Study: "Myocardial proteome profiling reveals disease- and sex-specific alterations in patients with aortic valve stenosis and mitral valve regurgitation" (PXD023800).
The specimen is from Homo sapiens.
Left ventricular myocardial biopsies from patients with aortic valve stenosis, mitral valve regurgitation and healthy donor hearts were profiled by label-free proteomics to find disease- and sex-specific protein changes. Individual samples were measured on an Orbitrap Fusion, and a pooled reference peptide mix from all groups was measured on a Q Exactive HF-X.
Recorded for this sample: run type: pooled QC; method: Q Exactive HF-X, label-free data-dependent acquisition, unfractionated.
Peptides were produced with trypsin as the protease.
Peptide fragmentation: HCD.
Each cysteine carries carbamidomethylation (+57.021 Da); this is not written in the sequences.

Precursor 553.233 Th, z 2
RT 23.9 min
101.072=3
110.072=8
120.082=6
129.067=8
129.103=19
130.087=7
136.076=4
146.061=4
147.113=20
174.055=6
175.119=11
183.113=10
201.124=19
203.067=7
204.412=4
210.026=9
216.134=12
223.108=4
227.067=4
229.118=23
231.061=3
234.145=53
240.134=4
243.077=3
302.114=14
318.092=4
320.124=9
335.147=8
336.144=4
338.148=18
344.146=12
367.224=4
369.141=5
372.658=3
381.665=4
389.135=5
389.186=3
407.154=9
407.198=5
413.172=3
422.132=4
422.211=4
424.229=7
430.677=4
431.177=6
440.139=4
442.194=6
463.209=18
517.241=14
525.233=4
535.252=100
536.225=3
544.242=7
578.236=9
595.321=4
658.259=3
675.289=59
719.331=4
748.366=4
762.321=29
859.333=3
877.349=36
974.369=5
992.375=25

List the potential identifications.
1. LDDSPDQCR: near certain

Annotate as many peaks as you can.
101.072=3 immonium Q
110.072=8 ?
120.082=6 ?
129.067=8 ?
129.103=19 ?
130.087=7 ?
136.076=4 ?
146.061=4 ?
147.113=20 ?
174.055=6 ?
175.119=11 y1
183.113=10 ?
201.124=19 a2
203.067=7 DS internal
204.412=4 ?
210.026=9 ?
216.134=12 ?
223.108=4 ?
227.067=4 ?
229.118=23 b2
231.061=3 DD internal
234.145=53 ?
240.134=4 ?
243.077=3 ?
302.114=14 ?
318.092=4 DDS internal
320.124=9 ?
335.147=8 y2
336.144=4 ?
338.148=18 y5^2
344.146=12 b3
367.224=4 ?
369.141=5 ?
372.658=3 y6-H2O^2
381.665=4 y6^2
389.135=5 ?
389.186=3 ?
407.154=9 ?
407.198=5 ?
413.172=3 b4-H2O
422.132=4 ?
422.211=4 ?
424.229=7 ?
430.677=4 ?
431.177=6 b4
440.139=4 ?
442.194=6 ?
463.209=18 y3
517.241=14 ?
525.233=4 ?
535.252=100 ?
536.225=3 ?
544.242=7 ?
578.236=9 y4
595.321=4 ?
658.259=3 y5-NH3
675.289=59 y5
719.331=4 ?
748.366=4 ?
762.321=29 y6
859.333=3 y7-H2O
877.349=36 y7
974.369=5 y8-H2O
992.375=25 y8